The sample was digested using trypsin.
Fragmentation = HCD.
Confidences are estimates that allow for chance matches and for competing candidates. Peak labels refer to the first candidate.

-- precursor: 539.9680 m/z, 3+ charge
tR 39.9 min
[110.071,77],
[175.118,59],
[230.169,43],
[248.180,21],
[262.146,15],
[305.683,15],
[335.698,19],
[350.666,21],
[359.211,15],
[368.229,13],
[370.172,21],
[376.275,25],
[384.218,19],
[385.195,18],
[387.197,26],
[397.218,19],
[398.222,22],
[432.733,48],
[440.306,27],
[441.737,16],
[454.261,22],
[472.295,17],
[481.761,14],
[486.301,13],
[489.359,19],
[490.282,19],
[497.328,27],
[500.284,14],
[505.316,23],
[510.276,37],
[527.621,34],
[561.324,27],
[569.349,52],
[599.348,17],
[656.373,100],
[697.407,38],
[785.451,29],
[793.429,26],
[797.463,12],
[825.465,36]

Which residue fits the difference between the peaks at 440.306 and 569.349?
The observed gap, 129.043, agrees with the residue mass of glutamate (E), 129.043.

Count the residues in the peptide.
Number of residues: 12.

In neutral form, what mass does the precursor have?
1616.882 Da. Working: subtract the proton mass 1.00728 from the m/z, then multiply by 3.

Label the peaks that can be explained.
175.118 y1 +R
387.197 y3 +PD
500.284 y4 +I
599.348 y5 +V
656.373 y6 +G
793.429 y7 +H
397.218 y7++
440.306 b2 +(+229.16)-PL
569.349 b3 +E
697.407 b4 +Q
825.465 b5 +Q
481.761 b6++ +H
510.276 b7++ +G
370.172 y3-NH3
110.071 imm H
230.169 tag ion

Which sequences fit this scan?
- (+229.16)-PLEQQHGVIPDR (confidence 99%)